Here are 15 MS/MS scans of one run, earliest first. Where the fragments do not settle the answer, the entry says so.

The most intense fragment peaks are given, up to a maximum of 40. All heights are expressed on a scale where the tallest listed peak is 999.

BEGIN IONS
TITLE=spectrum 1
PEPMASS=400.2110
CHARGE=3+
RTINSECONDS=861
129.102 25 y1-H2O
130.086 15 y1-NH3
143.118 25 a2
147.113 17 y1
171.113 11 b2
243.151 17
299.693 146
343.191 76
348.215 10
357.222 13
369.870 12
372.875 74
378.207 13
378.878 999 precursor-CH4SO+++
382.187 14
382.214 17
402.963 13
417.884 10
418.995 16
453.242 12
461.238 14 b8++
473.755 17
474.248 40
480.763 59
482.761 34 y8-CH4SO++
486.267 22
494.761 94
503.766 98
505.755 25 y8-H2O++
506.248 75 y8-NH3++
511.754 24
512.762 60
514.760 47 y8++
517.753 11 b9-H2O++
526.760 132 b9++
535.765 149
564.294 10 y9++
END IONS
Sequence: AVFRGRM(ox)SMK, probability 45%; or AVFRGRMSM(ox)K, probability 40%
Precursor neutral mass: 1197.611 Da

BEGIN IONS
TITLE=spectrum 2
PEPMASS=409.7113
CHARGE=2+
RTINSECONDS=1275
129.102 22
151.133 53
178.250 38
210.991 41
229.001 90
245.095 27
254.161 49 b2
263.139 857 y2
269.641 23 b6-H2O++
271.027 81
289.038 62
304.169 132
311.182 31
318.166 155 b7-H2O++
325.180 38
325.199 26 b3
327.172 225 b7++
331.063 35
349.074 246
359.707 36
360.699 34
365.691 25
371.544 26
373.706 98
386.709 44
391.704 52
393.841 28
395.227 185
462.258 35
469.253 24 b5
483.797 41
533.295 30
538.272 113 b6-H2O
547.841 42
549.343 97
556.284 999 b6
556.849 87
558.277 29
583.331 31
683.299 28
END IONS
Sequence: RPASGSPF, probability 99%
Modifications: none | Molecular formula: C36H55N11O11 | Monoisotopic mass: 817.4083 Da | Explained intensity: 57% | Precursor neutral mass: 817.408 Da

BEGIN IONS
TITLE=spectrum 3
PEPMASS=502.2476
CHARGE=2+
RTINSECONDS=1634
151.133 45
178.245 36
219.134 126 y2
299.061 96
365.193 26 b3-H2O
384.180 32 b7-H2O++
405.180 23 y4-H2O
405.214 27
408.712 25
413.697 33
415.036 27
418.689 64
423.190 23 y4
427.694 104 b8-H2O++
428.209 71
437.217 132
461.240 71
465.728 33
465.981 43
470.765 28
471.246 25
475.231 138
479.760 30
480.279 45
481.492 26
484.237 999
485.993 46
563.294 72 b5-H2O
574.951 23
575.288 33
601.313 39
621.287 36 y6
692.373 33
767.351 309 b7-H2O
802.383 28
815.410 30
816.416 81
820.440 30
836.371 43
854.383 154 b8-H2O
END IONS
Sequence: EPRPTGM(ox)SL, probability 90%
Modifications: oxidation on M7 | Molecular formula: C41H70N12O15S | Monoisotopic mass: 1002.4804 Da | Explained intensity: 28% | Precursor neutral mass: 1002.481 Da

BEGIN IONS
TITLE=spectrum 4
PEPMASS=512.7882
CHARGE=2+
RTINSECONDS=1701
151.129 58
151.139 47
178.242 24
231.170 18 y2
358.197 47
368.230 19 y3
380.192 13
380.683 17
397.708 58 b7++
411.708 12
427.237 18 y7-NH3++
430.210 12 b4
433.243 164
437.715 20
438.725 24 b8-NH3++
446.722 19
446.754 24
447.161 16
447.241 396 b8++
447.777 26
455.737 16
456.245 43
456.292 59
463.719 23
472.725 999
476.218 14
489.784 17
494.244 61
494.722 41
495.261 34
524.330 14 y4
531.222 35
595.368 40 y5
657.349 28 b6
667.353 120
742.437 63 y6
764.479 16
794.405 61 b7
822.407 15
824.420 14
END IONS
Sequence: GPQFARHVL, probability 99%
Modifications: none | Molecular formula: C47H73N15O11 | Monoisotopic mass: 1023.5614 Da | Explained intensity: 27% | Precursor neutral mass: 1023.562 Da

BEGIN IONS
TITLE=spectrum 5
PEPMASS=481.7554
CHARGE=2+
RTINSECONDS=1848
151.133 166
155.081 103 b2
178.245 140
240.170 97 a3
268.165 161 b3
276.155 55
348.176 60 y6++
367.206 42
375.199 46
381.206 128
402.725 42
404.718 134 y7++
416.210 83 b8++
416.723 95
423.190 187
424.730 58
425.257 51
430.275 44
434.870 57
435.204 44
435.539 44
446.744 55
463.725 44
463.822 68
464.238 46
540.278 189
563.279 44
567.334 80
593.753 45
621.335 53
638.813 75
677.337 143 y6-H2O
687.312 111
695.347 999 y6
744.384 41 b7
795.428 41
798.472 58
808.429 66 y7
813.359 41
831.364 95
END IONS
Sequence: GPLPNQHSL, probability 99%
Modifications: none | Molecular formula: C42H67N13O13 | Monoisotopic mass: 961.4981 Da | Explained intensity: 46% | Precursor neutral mass: 961.496 Da

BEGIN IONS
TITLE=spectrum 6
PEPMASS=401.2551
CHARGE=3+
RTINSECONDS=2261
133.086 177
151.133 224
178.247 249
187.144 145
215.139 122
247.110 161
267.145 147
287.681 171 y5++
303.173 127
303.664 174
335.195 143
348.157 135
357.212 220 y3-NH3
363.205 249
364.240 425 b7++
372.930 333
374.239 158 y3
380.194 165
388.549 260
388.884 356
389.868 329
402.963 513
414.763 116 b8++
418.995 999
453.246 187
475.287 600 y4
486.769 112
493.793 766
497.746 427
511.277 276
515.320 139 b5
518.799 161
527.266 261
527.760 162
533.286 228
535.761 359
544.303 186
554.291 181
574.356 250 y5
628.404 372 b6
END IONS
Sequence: KVLSSLVTLNK, probability 90%
Modifications: none | Molecular formula: C54H100N14O16 | Monoisotopic mass: 1200.7442 Da | Explained intensity: 23% | Precursor neutral mass: 1200.743 Da

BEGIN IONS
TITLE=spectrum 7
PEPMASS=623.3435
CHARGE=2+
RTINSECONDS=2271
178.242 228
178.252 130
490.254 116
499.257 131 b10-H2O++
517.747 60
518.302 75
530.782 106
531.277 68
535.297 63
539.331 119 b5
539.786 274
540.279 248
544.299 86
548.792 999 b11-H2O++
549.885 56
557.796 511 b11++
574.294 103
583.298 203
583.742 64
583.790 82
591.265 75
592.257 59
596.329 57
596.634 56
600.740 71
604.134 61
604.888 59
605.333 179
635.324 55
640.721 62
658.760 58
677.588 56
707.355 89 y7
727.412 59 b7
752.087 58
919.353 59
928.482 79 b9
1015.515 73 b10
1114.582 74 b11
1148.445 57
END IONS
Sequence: TPRLASTNSSVL, probability 90%
Modifications: none | Molecular formula: C52H92N16O19 | Monoisotopic mass: 1244.6725 Da | Explained intensity: 42% | Precursor neutral mass: 1244.672 Da

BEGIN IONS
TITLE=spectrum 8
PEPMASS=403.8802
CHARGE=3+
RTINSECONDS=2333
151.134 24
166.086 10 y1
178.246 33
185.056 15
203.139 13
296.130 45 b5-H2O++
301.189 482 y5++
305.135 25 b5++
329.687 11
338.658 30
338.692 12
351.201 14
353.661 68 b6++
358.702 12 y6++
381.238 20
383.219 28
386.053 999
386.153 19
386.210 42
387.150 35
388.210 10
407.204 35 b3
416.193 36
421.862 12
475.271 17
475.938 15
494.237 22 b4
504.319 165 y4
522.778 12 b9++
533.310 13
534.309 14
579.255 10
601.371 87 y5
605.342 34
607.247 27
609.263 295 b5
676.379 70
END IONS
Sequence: RSYSDPPLKF, probability 99%
Modifications: none | Molecular formula: C56H84N14O16 | Monoisotopic mass: 1208.6190 Da | Explained intensity: 45% | Precursor neutral mass: 1208.619 Da

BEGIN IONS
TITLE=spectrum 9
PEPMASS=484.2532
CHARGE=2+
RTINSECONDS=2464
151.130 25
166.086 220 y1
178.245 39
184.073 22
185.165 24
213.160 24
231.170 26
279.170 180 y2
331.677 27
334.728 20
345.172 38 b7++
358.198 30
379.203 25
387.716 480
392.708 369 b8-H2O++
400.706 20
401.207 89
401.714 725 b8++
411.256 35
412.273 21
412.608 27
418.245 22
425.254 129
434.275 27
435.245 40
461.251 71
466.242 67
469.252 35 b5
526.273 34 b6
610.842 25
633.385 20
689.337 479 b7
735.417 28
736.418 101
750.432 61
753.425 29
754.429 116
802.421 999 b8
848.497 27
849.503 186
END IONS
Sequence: SPRGAGYLF, probability 99%
Modifications: none | Molecular formula: C45H66N12O12 | Monoisotopic mass: 966.4923 Da | Explained intensity: 62% | Precursor neutral mass: 966.492 Da

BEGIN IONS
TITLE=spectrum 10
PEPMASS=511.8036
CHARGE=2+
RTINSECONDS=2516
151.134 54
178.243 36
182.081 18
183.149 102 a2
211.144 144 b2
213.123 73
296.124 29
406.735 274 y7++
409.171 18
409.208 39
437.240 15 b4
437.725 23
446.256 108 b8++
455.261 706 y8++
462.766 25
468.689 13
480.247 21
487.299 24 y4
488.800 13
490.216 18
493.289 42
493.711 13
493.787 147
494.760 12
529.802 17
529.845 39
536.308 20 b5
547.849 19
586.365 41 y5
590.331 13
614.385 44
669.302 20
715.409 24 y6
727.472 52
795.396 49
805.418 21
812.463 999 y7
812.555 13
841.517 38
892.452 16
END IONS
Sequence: LPPEVRAQL, probability 99%
Modifications: none | Molecular formula: C46H79N13O13 | Monoisotopic mass: 1021.5920 Da | Explained intensity: 72% | Precursor neutral mass: 1021.593 Da

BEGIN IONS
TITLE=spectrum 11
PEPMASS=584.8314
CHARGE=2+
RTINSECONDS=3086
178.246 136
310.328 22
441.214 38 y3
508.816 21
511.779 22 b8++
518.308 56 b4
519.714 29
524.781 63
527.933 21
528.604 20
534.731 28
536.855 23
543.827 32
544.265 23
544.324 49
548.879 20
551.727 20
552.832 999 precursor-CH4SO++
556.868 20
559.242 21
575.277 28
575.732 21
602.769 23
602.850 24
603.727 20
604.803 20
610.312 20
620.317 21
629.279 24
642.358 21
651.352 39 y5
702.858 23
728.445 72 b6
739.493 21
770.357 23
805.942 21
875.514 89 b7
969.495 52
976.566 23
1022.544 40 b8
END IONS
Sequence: RTIFPLFM(ox)K, probability 99%
Modifications: oxidation on M8 | Molecular formula: C56H89N13O12S | Monoisotopic mass: 1167.6474 Da | Explained intensity: 59% | Precursor neutral mass: 1167.648 Da

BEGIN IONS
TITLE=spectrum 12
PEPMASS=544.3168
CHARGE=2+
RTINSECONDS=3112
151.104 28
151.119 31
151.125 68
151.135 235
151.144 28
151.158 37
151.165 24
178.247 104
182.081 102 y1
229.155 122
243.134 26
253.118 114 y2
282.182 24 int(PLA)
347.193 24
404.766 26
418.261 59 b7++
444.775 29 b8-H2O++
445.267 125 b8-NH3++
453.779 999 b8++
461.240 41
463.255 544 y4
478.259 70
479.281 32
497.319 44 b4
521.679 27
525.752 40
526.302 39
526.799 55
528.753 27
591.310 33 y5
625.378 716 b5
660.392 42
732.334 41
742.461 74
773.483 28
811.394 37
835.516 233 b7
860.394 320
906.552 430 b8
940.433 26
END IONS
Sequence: RLNLQPLAY, probability 99%
Modifications: none | Molecular formula: C50H82N14O13 | Monoisotopic mass: 1086.6186 Da | Explained intensity: 68% | Precursor neutral mass: 1086.619 Da

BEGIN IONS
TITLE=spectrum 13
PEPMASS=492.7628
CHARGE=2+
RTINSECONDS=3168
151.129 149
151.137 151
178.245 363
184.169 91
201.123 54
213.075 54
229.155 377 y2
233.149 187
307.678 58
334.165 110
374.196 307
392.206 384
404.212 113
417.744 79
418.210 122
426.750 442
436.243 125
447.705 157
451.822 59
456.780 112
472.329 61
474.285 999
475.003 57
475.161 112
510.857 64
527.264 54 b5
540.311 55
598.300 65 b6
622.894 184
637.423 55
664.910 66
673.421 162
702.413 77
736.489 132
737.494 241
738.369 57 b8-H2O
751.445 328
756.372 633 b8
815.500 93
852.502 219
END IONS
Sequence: LPGQMAGTPI, probability 90%
Modifications: none | Molecular formula: C43H73N11O13S | Monoisotopic mass: 983.5110 Da | Explained intensity: 16% | Precursor neutral mass: 983.511 Da

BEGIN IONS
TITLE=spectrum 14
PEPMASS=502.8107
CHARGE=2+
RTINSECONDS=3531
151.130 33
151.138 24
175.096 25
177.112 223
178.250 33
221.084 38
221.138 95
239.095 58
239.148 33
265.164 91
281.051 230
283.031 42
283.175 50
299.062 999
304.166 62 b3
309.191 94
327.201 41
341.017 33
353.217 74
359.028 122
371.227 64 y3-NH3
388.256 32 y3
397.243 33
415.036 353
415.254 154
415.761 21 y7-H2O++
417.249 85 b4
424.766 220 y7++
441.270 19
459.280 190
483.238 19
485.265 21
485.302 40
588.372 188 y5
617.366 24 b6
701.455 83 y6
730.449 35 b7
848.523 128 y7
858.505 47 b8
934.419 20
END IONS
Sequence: GVFLSLIQK, probability 99%
Modifications: none | Molecular formula: C48H81N11O12 | Monoisotopic mass: 1003.6066 Da | Explained intensity: 24% | Precursor neutral mass: 1003.607 Da

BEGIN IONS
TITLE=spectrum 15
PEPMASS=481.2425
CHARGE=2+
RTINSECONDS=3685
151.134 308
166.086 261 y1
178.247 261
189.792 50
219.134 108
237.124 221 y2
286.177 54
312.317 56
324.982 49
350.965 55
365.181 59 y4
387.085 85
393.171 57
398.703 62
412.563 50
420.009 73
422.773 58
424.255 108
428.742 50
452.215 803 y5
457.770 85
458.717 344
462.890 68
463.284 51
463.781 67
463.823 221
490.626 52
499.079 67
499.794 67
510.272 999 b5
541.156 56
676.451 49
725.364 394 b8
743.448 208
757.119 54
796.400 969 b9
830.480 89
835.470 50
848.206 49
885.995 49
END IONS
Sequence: APPPFSGAAF, probability 90%
Modifications: none | Molecular formula: C47H64N10O12 | Monoisotopic mass: 960.4705 Da | Explained intensity: 54% | Precursor neutral mass: 960.470 Da

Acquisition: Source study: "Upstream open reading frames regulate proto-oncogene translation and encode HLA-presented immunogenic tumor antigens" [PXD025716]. Taxon: Homo sapiens. Immunopeptidome study searching for HLA class I ligands derived from upstream open reading frames (uORFs) in malignant and benign tissues to find tumor-associated antigens. This deposit holds only benign CD34-enriched hematopoietic progenitor cells from five donors, each measured in 3 to 5 technical replicate injections. Experimental condition: material: CD34-enriched hematopoietic progenitor cells from mobilized blood; clinical group: benign (no hematological malignancy); extract: HLA class I peptides (W6/32 immunoaffinity); method: nano-LC-MS/MS, Orbitrap Fusion Lumos, CID, positive. Peptides analyzed as is, no protease digest. Precursors were fragmented using CID.